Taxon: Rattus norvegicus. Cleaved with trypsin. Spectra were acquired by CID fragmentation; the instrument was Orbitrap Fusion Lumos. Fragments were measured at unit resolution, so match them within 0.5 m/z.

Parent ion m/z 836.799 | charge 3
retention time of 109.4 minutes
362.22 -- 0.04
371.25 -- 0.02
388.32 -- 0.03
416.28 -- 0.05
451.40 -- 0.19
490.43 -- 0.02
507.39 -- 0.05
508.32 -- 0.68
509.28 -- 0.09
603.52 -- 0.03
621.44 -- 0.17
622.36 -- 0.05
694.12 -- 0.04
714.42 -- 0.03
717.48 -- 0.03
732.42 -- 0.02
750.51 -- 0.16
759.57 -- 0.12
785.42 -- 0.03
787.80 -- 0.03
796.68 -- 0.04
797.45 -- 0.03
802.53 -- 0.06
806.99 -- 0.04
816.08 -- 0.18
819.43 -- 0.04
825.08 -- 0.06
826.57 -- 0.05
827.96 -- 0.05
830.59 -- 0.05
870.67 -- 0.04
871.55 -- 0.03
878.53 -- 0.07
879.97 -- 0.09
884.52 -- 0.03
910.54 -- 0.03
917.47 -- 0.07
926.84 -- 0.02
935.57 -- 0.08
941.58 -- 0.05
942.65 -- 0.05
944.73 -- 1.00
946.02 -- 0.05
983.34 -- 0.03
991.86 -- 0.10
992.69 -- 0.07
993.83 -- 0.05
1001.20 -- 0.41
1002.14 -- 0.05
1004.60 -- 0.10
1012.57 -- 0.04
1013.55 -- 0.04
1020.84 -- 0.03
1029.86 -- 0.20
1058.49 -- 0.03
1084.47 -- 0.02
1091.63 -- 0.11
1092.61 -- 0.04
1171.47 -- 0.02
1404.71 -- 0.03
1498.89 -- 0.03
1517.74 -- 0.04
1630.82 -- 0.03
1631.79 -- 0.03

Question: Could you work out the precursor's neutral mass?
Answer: 2507.375 Da, which is the difference m/z − 1.00728 multiplied by 3.

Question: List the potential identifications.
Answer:
1. [+304.2071]-GPGSGGLSSSPSEILQELGK[+304.2071] (prob. 99%)

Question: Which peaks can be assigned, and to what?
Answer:
362.22 → b(1)
451.40 → y(1)
490.43 → y(2)-H2O
508.32 → y(2)
509.28 → y(2) 13C
621.44 → y(3)
622.36 → y(3) 13C
717.48 → b(6)
732.42 → y(4)-H2O
750.51 → y(4)
759.57 → b(14)^2
796.68 → y(12)^2
802.53 → a(7)
806.99 → b(15)-H2O^2
816.08 → b(15)^2
830.59 → b(7)
878.53 → y(5)
879.97 → b(16)^2
917.47 → b(8)
935.57 → b(17)-H2O^2
944.73 → b(17)^2
991.86 → b(18)-H2O^2 or y(6)
1001.20 → b(18)^2
1004.60 → b(9)
1029.86 → b(19)^2
1091.63 → b(10)
1092.61 → b(10) 13C
1404.71 → b(13)
1517.74 → b(14)
1630.82 → b(15)
1631.79 → b(15) 13C

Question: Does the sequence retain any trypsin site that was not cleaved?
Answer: Zero.